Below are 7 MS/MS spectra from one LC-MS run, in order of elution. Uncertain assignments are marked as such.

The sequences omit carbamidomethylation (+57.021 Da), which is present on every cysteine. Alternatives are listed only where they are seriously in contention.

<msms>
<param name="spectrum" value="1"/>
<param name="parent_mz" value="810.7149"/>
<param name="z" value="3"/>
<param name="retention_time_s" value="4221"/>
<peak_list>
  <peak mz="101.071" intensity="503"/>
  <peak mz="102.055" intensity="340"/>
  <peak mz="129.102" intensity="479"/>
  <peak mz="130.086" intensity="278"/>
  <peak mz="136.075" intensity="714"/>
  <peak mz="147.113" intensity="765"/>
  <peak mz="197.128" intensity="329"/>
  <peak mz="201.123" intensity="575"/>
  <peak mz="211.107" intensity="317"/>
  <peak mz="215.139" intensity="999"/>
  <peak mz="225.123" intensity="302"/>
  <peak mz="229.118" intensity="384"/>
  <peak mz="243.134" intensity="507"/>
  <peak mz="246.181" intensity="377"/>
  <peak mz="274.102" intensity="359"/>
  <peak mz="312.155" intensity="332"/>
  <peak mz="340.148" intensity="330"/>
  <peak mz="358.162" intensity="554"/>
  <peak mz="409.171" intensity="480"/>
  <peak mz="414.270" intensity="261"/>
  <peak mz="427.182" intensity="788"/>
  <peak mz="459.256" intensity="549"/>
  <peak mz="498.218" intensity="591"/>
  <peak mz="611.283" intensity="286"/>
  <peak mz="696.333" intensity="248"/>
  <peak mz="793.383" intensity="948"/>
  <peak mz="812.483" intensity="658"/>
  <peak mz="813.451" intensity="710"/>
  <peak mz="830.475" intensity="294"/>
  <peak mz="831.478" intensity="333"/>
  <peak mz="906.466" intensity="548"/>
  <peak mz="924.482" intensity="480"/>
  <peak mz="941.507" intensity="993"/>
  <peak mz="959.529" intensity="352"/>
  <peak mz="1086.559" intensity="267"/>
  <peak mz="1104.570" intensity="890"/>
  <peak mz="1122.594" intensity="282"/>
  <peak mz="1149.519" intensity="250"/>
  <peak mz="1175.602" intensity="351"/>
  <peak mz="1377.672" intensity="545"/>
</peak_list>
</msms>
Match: YKGFDPEINSNMQLGNYPNTK
Probability: 0.90
PTMs: none
Matched peaks: immonium Q (101.071), immonium E (102.055), y1-H2O (129.102), y1-NH3 (130.086), immonium Y (136.075), y1 (147.113), y4 (459.256), b5 (611.283), y7 (793.383), y8 (906.466)

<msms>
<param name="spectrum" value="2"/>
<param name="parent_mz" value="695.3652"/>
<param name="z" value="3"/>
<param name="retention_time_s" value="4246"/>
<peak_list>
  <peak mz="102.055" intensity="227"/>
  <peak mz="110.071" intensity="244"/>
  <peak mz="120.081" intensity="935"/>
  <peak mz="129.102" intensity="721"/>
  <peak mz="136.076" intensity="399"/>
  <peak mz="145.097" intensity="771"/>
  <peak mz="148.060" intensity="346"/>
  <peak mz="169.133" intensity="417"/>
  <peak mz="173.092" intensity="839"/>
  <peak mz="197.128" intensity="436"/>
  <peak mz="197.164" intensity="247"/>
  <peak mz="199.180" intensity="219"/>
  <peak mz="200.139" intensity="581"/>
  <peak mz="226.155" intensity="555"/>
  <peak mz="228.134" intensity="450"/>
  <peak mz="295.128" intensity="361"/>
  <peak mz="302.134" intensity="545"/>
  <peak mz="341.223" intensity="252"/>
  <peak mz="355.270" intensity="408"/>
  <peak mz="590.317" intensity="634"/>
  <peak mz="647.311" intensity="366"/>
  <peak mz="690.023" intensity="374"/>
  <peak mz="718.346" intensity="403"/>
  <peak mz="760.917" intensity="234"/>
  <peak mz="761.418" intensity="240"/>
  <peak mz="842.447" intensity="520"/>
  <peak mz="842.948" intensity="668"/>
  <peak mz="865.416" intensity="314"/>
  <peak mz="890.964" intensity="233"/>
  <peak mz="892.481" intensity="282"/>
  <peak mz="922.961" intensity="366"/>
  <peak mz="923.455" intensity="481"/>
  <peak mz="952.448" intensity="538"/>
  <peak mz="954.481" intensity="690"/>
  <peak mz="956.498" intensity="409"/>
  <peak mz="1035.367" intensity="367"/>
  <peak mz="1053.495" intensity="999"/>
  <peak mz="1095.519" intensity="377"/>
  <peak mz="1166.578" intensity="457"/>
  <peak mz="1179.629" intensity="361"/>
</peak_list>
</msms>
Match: TAEVYLIDPKPVDIHSMR
Probability: 0.90
PTMs: none
Protein: NAD-dependent protein deacylase (cobB, A0A415NDM1)
Species: Bacteroides intestinalis
Matched peaks: immonium E (102.055), immonium H (110.071), immonium Y (136.076), a2 (145.097), b2 (173.092), b3 (302.134), y10(2+) (590.317), y13(2+) (760.917), y13(2+)+i (761.418), y14(2+) (842.447), y14(2+)+i (842.948), y8 (954.481), y16(2+) (956.498), y10 (1179.629)

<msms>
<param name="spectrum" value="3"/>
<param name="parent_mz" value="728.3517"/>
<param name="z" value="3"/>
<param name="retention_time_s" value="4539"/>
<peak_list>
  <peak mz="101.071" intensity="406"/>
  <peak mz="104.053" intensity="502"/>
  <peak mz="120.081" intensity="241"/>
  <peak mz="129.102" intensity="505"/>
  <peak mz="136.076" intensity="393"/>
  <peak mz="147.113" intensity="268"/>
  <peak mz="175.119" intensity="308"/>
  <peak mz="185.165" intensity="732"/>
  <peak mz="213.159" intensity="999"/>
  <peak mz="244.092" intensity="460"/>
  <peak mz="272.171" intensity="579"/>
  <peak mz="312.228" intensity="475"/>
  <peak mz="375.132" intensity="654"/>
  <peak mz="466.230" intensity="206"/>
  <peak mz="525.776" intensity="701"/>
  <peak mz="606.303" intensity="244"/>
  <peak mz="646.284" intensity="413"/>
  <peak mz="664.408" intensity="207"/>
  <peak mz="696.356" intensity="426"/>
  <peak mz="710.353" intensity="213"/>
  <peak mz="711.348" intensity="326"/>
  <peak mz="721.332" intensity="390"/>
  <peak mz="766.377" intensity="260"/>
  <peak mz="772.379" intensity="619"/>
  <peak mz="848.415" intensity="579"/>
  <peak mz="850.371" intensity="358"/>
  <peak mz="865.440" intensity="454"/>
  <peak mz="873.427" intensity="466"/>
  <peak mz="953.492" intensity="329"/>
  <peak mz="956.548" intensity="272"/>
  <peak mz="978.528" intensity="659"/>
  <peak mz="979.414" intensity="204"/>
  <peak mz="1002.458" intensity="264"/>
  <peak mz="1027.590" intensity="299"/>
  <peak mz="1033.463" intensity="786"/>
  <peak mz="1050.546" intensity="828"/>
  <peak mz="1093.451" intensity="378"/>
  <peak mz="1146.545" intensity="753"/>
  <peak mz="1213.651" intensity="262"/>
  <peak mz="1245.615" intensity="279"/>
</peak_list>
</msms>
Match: MDQIPSKDSMPGSLYSDLAK
Probability: 0.90
PTMs: none
Matched peaks: immonium Q (101.071), immonium M (104.053), y1-H2O (129.102), immonium Y (136.076), y1 (147.113), b3 (375.132), y10(2+) (525.776), int PSKDSM (646.284), y6 (696.356), y16(2+) (848.415), y9 (953.492), b9 (1002.458), y10 (1050.546)

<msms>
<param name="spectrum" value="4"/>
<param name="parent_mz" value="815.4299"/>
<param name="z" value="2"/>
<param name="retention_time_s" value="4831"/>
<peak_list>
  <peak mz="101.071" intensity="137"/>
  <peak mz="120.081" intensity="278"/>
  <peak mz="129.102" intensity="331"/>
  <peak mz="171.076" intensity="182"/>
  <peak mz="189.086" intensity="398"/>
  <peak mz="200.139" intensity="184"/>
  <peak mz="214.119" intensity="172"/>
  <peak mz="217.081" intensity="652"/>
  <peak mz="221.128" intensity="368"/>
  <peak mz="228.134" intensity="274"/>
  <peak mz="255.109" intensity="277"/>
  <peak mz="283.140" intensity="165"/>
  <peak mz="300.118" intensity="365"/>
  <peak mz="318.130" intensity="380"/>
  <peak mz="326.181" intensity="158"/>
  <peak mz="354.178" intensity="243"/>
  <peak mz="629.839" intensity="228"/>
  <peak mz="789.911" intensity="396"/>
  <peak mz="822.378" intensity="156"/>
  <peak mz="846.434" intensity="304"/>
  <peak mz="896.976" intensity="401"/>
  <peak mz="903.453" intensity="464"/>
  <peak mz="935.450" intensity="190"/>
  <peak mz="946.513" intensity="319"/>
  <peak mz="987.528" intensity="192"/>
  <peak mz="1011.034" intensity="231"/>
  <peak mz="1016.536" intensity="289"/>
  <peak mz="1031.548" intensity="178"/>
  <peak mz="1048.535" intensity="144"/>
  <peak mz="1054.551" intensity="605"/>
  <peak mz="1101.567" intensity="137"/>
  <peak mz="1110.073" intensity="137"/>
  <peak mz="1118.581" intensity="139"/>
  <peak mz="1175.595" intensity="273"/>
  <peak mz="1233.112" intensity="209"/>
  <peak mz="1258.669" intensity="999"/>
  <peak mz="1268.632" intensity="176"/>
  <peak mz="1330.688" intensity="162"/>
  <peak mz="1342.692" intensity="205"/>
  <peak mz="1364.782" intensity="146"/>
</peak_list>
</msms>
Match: GGASVPLILNETAMEK
Probability: 0.90
PTMs: none
Matched peaks: y1-H2O (129.102), b4-H2O (255.109), b5-H2O (354.178), y11(2+) (629.839), y8 (935.450), y9 (1048.535), y11 (1258.669)

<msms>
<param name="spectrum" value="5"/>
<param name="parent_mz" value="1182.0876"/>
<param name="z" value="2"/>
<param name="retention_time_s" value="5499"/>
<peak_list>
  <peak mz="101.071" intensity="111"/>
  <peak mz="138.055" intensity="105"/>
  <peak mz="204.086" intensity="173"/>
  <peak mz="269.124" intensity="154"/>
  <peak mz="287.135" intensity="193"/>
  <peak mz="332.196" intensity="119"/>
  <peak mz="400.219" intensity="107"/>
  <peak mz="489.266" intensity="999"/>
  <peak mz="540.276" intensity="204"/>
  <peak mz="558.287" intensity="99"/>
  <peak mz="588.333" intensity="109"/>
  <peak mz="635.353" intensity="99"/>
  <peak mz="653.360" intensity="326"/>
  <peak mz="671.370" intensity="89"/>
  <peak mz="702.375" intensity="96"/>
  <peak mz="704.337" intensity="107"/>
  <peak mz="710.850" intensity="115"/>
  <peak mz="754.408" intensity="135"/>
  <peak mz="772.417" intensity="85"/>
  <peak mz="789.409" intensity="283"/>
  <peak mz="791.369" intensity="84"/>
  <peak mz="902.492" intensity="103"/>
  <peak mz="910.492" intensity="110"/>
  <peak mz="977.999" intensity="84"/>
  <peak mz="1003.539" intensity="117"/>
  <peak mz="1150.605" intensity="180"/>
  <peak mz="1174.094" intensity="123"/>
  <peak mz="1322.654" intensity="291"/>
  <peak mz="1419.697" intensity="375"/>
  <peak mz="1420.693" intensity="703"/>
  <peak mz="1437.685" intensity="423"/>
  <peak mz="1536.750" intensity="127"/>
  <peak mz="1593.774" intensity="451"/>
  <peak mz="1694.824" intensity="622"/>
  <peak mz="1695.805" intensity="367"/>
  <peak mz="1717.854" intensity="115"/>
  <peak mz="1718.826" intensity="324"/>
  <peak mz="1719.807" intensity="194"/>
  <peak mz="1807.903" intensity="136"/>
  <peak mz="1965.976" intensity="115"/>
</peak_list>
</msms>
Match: ALFVTNPSNPPSYALSPETMAR
Probability: 0.90
PTMs: none
Matched peaks: b3 (332.196), y6 (704.337), y7 (791.369), y12 (1322.654), y13 (1419.697)

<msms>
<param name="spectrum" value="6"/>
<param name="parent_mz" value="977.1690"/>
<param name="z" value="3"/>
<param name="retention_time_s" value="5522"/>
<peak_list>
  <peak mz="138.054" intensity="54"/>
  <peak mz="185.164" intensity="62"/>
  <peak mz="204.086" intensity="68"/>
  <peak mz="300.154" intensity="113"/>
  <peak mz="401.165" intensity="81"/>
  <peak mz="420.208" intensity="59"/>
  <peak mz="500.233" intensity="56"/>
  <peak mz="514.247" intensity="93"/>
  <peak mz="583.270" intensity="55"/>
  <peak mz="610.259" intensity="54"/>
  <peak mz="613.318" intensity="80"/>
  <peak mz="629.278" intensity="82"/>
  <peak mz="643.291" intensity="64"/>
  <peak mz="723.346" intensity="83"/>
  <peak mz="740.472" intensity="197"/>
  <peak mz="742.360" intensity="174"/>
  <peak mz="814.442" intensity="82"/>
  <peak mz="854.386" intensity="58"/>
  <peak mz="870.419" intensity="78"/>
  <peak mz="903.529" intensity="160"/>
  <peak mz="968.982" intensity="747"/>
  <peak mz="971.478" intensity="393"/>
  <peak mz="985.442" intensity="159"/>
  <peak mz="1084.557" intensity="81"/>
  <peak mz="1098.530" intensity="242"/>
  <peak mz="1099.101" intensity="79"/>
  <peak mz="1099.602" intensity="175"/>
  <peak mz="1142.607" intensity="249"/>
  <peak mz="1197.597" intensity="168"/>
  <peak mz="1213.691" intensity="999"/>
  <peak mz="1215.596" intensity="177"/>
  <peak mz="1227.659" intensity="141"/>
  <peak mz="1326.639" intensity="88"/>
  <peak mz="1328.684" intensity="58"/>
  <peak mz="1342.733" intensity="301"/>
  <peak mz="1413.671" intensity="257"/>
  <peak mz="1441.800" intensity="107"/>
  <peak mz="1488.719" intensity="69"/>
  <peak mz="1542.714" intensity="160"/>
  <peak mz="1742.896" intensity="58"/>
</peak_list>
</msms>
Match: AMSDAGLSNSDIDEVILVGGSSRIPAVQK
Probability: 0.60
Matched peaks: precursor-NH3(3+) (971.478), y21(2+) (1099.101), y11 (1099.602), y22(2+) (1142.607), y24(2+) (1227.659)
Probably co-isolated: IVGDEVEPNVYPIAQALK (2+, m/z 978.03): b6 (613.318), b7 (742.360), y8 (903.529), y11 (1213.691), b11 (1215.596), y12 (1342.733), y13 (1441.800), y16 (1742.896)

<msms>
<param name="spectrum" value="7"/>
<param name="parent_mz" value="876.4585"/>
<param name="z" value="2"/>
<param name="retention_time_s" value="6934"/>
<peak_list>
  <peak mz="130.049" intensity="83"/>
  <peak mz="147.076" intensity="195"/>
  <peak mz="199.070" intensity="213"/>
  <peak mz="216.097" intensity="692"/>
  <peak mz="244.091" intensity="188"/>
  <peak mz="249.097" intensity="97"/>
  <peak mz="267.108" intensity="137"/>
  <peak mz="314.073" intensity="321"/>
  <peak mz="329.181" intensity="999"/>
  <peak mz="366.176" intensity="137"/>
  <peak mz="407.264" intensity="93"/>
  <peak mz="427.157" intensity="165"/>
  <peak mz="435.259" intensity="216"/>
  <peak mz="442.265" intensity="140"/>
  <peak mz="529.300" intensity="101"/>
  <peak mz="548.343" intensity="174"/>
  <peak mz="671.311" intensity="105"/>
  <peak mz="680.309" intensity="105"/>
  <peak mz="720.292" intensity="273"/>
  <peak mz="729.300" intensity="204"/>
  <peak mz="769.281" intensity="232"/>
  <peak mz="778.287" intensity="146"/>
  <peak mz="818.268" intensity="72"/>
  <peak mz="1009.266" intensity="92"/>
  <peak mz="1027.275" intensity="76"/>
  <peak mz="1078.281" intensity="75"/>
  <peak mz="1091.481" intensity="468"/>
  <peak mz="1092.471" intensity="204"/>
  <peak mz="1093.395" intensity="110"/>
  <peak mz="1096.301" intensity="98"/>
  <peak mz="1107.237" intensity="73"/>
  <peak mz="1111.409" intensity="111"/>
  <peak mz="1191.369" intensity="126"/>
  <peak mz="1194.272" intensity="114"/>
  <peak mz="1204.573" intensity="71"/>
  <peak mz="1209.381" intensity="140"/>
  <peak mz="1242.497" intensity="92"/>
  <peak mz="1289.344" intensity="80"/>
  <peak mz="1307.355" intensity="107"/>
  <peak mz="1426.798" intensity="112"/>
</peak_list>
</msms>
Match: [Gln->pyro-Glu]-QLPIIIPTSTDDEQAK
Probability: 0.60
Matched peaks: y3-NH3 (329.181), a4 (407.264), b4 (435.259), b5 (548.343), y10 (1091.481), y11 (1204.573)

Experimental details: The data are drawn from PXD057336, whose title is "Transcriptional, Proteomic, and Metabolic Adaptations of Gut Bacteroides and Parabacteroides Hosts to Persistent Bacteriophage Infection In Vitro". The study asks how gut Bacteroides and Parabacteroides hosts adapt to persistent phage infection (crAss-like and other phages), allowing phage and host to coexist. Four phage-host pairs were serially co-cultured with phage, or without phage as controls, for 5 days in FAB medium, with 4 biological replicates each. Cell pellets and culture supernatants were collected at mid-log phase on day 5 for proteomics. Digestion protease: trypsin. Acquired on Orbitrap Exploris 480 with HCD.